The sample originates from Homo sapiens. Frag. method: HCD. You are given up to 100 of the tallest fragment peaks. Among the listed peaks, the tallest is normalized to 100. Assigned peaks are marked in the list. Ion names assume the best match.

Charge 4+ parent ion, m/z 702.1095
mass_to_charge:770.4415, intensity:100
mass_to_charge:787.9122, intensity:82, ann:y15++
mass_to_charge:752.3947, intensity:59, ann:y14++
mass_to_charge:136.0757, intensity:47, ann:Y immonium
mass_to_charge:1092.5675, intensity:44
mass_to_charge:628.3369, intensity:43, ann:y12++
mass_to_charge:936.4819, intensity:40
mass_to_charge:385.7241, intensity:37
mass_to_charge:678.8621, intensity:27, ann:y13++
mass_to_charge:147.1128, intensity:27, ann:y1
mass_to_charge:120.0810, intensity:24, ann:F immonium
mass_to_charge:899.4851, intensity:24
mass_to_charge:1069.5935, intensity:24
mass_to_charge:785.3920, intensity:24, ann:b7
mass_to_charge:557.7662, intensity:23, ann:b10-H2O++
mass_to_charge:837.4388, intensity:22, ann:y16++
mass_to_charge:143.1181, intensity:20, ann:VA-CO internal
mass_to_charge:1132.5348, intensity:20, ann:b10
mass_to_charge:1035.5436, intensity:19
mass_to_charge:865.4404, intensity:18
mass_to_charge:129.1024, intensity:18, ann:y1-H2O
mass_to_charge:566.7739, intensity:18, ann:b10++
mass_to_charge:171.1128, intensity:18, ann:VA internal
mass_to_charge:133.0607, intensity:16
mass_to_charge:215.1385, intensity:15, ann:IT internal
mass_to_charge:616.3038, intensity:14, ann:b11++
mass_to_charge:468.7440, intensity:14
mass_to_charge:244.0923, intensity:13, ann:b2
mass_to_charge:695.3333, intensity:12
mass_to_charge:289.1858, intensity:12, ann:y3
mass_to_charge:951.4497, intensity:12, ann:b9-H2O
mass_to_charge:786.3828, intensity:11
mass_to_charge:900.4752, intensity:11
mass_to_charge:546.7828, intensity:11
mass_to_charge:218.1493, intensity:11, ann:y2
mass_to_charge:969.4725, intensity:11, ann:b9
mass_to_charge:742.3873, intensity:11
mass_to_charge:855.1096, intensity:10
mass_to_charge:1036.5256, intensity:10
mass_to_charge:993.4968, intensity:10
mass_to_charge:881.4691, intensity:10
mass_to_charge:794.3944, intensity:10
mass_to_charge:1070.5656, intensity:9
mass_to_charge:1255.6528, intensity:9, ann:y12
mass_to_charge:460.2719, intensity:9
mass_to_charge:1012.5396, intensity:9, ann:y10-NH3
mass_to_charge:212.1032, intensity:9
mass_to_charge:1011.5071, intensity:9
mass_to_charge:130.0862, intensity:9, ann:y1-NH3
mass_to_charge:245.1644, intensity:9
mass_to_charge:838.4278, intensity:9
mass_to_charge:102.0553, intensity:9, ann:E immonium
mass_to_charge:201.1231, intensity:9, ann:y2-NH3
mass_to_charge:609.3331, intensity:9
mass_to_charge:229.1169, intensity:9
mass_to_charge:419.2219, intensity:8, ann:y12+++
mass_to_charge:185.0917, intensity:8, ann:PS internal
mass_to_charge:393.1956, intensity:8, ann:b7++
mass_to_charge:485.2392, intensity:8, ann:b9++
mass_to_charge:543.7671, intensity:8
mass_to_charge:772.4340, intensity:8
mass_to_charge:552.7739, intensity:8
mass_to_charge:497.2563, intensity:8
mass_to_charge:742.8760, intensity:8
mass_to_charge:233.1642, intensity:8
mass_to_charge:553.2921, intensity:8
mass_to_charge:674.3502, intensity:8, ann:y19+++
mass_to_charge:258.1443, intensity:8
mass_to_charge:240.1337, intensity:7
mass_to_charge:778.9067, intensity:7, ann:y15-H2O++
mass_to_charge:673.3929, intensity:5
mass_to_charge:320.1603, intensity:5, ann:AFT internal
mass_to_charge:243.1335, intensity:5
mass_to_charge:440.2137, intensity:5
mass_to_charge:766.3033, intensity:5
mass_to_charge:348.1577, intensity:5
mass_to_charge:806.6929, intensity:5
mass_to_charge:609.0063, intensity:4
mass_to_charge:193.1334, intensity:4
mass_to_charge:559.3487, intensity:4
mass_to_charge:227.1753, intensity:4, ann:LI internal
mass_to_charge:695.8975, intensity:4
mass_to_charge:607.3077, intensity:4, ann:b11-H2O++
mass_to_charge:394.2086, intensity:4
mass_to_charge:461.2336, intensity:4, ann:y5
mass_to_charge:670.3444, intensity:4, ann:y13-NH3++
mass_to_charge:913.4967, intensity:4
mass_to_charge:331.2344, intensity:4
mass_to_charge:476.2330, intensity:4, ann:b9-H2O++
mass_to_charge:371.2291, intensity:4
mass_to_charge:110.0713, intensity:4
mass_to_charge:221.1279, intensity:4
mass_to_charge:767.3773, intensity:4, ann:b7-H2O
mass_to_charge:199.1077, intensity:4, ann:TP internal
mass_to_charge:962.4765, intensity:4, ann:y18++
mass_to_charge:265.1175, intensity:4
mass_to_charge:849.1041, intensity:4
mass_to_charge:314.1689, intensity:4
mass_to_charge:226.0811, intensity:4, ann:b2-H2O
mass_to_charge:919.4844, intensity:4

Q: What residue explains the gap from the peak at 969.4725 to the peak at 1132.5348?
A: The difference is 163.0623, which corresponds to tyrosine (Y), residue mass 163.0633.

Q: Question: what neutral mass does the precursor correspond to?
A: M = (m/z − 1.00728) × 4 = 2804.409 Da.

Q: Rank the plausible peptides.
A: DQGNRITPSYVAFTPEGERLIGDAAK [confident, 99%]

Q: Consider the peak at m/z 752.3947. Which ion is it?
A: The ion at m/z 752.3947 is y14++, corresponding to the last 14 residues (FTPEGERLIGDAAK), charge 2+.

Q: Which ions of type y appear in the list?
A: y1, y2, y3, y5, y12, y13, y14, y15, y16, y18 and y19.